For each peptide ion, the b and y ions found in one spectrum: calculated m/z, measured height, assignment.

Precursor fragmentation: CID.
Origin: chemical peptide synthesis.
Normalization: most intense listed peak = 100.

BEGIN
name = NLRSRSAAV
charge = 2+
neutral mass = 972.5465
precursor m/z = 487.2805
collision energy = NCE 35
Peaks
(189.123, 5) (y2)
(228.134, 4) (b2)
(260.160, 1) (y3)
(314.188, 10) (b5^2+)
(347.193, 1) (y4)
(357.704, 4) (b6^2+)
(373.717, 4) (y7^2+)
(384.235, 7) (b3)
(393.222, 13) (b7^2+)
(428.741, 100) (b8^2+)
(430.259, 8) (y8^2+)
(503.294, 1) (y5)
(590.326, 11) (y6)
(627.369, 1) (b5)
(714.401, 1) (b6)
(746.427, 2) (y7)
(785.438, 3) (b7)
(856.475, 35) (b8)
(859.511, 1) (y8)
END

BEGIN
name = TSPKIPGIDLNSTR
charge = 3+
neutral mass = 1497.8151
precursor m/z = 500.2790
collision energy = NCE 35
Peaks
(175.119, 1) (y1)
(189.087, 10) (b2)
(239.124, 1) (y4^2+)
(264.163, 1) (b5^2+)
(276.167, 1) (y2)
(286.140, 1) (b3)
(295.666, 3) (y5^2+)
(341.200, 2) (b7^2+)
(353.180, 6) (y6^2+)
(363.199, 6) (y3)
(397.742, 6) (b8^2+)
(409.722, 2) (y7^2+)
(414.235, 1) (b4)
(455.256, 10) (b9^2+)
(477.242, 23) (y4)
(486.759, 3) (y9^2+)
(511.798, 9) (b10^2+)
(527.319, 2) (b5)
(543.301, 1) (y10^2+)
(568.819, 5) (b11^2+)
(590.326, 5) (y5)
(607.349, 2) (y11^2+)
(612.335, 2) (b12^2+)
(624.372, 1) (b6)
(655.875, 100) (y12^2+)
(662.859, 1) (b13^2+)
(681.393, 2) (b7)
(699.391, 1) (y13^2+)
(705.353, 10) (y6)
(794.477, 5) (b8)
(818.437, 1) (y7)
(875.458, 1) (y8)
(909.504, 4) (b9)
(972.511, 1) (y9)
(1022.588, 1) (b10)
(1085.595, 1) (y10)
END

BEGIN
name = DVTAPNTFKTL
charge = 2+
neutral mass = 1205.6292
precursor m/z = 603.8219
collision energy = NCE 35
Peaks
(215.103, 15) (b2)
(233.150, 17) (y2)
(305.184, 1) (y5^2+)
(316.150, 14) (b3)
(361.245, 18) (y3)
(362.205, 3) (y6^2+)
(387.187, 14) (b4)
(410.732, 19) (y7^2+)
(446.250, 3) (y8^2+)
(484.240, 1) (b5)
(487.751, 12) (b9^2+)
(496.774, 48) (y9^2+)
(508.313, 11) (y4)
(538.275, 23) (b10^2+)
(546.308, 3) (y10^2+)
(598.283, 1) (b6)
(609.361, 2) (y5)
(699.331, 7) (b7)
(723.404, 2) (y6)
(820.456, 100) (y7)
(846.399, 21) (b8)
(891.493, 27) (y8)
(974.494, 34) (b9)
(992.541, 29) (y9)
(1075.542, 13) (b10)
(1091.609, 1) (y10)
END

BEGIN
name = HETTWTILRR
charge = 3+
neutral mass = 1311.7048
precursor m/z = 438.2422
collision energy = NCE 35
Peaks
(134.058, 1) (b2^2+)
(166.114, 1) (y2^2+)
(175.119, 5) (y1)
(235.106, 1) (b4^2+)
(267.109, 11) (b2)
(279.198, 1) (y4^2+)
(328.145, 1) (b5^2+)
(329.722, 2) (y5^2+)
(331.220, 1) (y2)
(368.156, 1) (b3)
(422.761, 3) (y6^2+)
(444.304, 2) (y3)
(469.204, 1) (b4)
(473.285, 5) (y7^2+)
(491.753, 1) (b8^2+)
(523.809, 46) (y8^2+)
(557.388, 2) (y4)
(569.804, 9) (b9^2+)
(588.330, 100) (y9^2+)
(655.283, 2) (b5)
(658.436, 1) (y5)
(756.331, 1) (b6)
(844.515, 1) (y6)
(869.415, 1) (b7)
(945.563, 1) (y7)
(982.499, 1) (b8)
(1046.611, 1) (y8)
END

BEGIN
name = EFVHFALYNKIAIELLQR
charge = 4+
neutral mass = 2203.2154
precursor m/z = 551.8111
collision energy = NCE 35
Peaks
(175.119, 6) (y1)
(208.634, 6) (y3^2+)
(257.126, 1) (b4^2+)
(265.176, 19) (y4^2+)
(277.118, 1) (b2)
(303.178, 49) (y2)
(329.698, 8) (y5^2+)
(366.179, 2) (b6^2+)
(376.187, 2) (b3)
(386.240, 8) (y6^2+)
(399.915, 2) (y10^3+)
(416.262, 100) (y3)
(417.217, 20) (b10^3+)
(422.721, 4) (b7^2+)
(454.270, 14) (y11^3+)
(478.300, 4) (y8^2+)
(478.591, 4) (b12^3+)
(491.964, 8) (y12^3+)
(504.253, 5) (b8^2+)
(515.643, 4) (y13^3+)
(516.285, 6) (b13^3+)
(529.346, 74) (y4)
(542.348, 32) (y9^2+)
(559.300, 5) (b14^3+)
(564.666, 3) (y14^3+)
(596.994, 18) (b15^3+)
(599.369, 17) (y10^2+)
(610.353, 6) (y15^3+)
(625.322, 2) (b10^2+)
(634.689, 8) (b16^3+)
(643.375, 14) (y16^3+)
(658.388, 34) (y5)
(660.314, 4) (b5)
(680.901, 29) (y11^2+)
(681.864, 27) (b11^2+)
(692.398, 2) (y17^3+)
(717.382, 11) (b12^2+)
(731.351, 2) (b6)
(737.443, 17) (y12^2+)
(771.472, 4) (y6)
(772.962, 5) (y13^2+)
(773.924, 7) (b13^2+)
(838.446, 26) (b14^2+)
(842.509, 3) (y7)
(844.435, 2) (b7)
(846.496, 1) (y14^2+)
(894.988, 10) (b15^2+)
(955.594, 1) (y8)
(964.559, 1) (y16^2+)
(1007.499, 1) (b8)
(1015.559, 1) (b17^2+)
(1121.542, 1) (b9)
(1197.731, 1) (y10)
(1473.879, 1) (y12)
(1544.916, 1) (y13)
END